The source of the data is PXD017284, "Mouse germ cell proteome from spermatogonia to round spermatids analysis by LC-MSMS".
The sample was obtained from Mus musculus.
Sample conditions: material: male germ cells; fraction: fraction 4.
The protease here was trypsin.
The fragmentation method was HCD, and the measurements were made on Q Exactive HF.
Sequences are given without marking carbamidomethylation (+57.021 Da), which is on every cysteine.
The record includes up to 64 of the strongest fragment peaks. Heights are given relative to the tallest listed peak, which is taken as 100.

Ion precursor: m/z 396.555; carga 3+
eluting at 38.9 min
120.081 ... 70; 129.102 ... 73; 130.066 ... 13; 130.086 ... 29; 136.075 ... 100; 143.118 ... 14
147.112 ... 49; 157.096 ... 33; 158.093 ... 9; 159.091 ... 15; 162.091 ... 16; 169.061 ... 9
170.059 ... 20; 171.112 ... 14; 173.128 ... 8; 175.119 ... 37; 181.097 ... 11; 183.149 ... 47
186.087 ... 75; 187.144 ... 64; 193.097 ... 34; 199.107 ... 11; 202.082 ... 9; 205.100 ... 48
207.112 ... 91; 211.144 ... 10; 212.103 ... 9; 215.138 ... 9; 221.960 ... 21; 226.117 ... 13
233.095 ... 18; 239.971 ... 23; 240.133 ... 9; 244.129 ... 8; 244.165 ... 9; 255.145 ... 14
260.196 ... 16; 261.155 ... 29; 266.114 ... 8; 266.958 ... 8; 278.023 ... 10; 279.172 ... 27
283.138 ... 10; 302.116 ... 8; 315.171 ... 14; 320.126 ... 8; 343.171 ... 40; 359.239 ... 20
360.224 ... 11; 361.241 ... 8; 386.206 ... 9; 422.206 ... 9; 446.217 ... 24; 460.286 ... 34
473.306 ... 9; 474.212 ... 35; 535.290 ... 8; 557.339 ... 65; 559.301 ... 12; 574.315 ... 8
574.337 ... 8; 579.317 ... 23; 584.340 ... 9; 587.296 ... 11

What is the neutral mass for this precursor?
With 1.00728 as the proton mass, (m/z − 1.00728) × 3 = 1186.643 Da.

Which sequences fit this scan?
  RGEMLQLVNK [confident]

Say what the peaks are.
y1-H2O 129.102, y1-NH3 130.086, y1 147.112, y2-NH3 244.129, y2 261.155, b3 343.171, y3 360.224, a4 446.217, y4 473.306, b4 474.212, a5 559.301, y5-NH3 584.340, b5 587.296

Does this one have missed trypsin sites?
The count is 1, after R1.

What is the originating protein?
MCG1035416 (mCG_1035416, A0ABJ3HKR0), residues 129 to 138.

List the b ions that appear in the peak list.
b3, b4 and b5.